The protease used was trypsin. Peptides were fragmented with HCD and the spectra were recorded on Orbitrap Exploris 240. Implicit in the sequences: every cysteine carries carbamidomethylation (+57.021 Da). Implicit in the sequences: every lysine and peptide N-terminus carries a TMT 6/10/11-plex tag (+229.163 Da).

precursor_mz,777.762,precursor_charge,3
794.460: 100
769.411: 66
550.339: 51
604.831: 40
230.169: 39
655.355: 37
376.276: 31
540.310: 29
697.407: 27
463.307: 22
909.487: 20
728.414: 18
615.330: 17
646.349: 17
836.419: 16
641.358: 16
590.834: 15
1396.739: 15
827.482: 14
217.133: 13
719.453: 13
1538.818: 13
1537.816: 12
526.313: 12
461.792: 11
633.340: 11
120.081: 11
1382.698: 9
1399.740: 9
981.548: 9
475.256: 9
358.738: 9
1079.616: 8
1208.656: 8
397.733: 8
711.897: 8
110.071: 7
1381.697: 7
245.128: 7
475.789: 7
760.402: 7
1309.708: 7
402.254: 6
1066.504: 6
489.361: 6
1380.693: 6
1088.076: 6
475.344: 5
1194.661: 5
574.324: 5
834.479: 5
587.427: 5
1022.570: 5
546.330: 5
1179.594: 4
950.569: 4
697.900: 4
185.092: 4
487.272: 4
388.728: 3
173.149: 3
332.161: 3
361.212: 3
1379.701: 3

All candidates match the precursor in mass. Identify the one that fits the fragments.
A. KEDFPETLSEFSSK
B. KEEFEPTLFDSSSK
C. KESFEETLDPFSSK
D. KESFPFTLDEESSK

C: KESFEETLDPFSSK. Matched b and y ion counts: 6 for A, 5 for B, 23 for C and 9 for D.

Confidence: 99%
Peak assignments:
m/z 120.081: F immonium
m/z 217.133: internal PF-CO
m/z 230.169: tag ion
m/z 245.128: internal PF
m/z 332.161: internal PFS
m/z 358.738: b2^2
m/z 376.276: y1
m/z 388.728: y5-H2O^2
m/z 397.733: y5^2
m/z 402.254: b3^2
m/z 463.307: y2
m/z 475.789: b4^2
m/z 540.310: b5^2
m/z 550.339: y3
m/z 587.427: b1
m/z 604.831: b6^2
m/z 646.349: b7-H2O^2
m/z 655.355: b7^2
m/z 697.407: y4
m/z 711.897: b8^2
m/z 760.402: b9-H2O^2
m/z 769.411: b9^2
m/z 794.460: y5
m/z 909.487: y6
m/z 950.569: b4
m/z 1022.570: y7
m/z 1079.616: b5
m/z 1208.656: b6
m/z 1309.708: b7
m/z 1381.697: y10
m/z 1382.698: y10 iso1
m/z 1537.816: b9
m/z 1538.818: b9 iso1